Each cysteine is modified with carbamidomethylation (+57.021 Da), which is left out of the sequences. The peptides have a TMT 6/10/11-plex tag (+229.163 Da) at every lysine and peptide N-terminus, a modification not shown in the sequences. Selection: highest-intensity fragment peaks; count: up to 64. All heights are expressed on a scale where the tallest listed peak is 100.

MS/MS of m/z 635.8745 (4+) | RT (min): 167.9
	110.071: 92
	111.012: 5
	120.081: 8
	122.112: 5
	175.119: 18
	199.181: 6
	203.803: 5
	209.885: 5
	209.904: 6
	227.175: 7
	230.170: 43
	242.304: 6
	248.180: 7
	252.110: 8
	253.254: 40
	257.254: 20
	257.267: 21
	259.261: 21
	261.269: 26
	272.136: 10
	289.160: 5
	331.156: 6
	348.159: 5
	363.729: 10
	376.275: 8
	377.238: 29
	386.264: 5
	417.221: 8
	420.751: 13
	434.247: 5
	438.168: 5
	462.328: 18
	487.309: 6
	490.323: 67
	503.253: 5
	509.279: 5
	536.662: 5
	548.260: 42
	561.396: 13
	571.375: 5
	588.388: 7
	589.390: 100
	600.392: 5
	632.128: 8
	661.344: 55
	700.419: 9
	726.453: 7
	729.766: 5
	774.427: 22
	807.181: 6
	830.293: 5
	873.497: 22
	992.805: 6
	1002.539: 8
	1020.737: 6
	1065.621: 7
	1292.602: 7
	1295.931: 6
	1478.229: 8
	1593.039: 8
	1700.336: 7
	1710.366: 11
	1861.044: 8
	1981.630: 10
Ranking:
1) FLVHNVKELEVLLMQNR	99%
Chemical formula: C110[13C]8H196N28[15N]2O29S | Precursor error: -1.0 ppm | Matched intensity: 66% | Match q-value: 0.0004 | Organism: Mytilus galloprovincialis | Observed mass: 2539.469 Da
Marked peaks:
| m/z | ion |
|---|---|
| 110.071 | H immonium |
| 120.081 | F immonium |
| 175.119 | y1 |
| 199.181 | internal LL-CO |
| 227.175 | internal LL |
| 230.170 | tag ion |
| 252.110 | internal HN |
| 272.136 | y2-NH3 |
| 289.160 | y2 |
| 363.729 | b4 2+ |
| 377.238 | b1 |
| 417.221 | y3 |
| 420.751 | b5 2+ |
| 462.328 | a2 |
| 487.309 | internal KE |
| 490.323 | b2 |
| 548.260 | y4 |
| 561.396 | a3 |
| 571.375 | b3-H2O |
| 589.390 | b3 |
| 600.392 | internal KEL |
| 661.344 | y5 |
| 700.419 | internal NVKE |
| 726.453 | b4 |
| 774.427 | y6 |
| 873.497 | y7 |
| 1002.539 | y8 |

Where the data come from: The sample was obtained from Mytilus galloprovincialis. Recorded for this sample: material: oocytes; multiplexed conditions: seawater control, DMSO 1.5 M, ethylene glycol 1.5 M, each cryoprotectant with flash freezing or monitored slow freezing; fraction: 8. Proteins were cut into peptides with trypsin. Mass spectrometer: LTQ Orbitrap Elite.